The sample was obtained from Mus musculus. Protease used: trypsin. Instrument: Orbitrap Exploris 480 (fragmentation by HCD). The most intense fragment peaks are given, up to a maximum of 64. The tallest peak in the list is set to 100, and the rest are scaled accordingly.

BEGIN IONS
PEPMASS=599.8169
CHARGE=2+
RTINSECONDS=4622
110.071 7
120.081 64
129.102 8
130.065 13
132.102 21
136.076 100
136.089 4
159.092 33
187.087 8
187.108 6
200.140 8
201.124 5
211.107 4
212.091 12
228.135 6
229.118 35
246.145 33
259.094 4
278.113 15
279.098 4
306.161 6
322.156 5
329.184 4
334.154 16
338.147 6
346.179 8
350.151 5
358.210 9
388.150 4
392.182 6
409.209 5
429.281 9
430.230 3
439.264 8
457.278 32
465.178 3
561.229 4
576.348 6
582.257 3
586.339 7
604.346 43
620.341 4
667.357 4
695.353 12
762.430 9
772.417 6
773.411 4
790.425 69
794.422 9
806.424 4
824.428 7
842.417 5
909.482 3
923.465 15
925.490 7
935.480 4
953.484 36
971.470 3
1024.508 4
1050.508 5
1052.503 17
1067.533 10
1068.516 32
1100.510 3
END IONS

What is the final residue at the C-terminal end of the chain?
Leucine or isoleucine, written L/I.

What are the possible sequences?
KGTAVFWYNL
Conf.: firm

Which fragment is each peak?
Imm-F: 120.081
y1: 132.102
Imm-Y: 136.076
Imm-W: 159.092
y2-H2O: 228.135
y2-NH3: 229.118
y2: 246.145
int YN: 278.113
int FW-CO: 306.161
int WY-CO: 322.156
int GTAV: 329.184
int FW: 334.154
int WY: 350.151
b4: 358.210
y3-NH3: 392.182
y3: 409.209
a5: 429.281
b5-H2O: 439.264
b5: 457.278
a6: 576.348
b6-H2O: 586.339
b6: 604.346
a7: 762.430
b7-H2O: 772.417
b7: 790.425
a8: 925.490
b8-H2O: 935.480
b8: 953.484
b9-NH3: 1050.508
b9: 1067.533

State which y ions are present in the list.
y1, y2 and y3.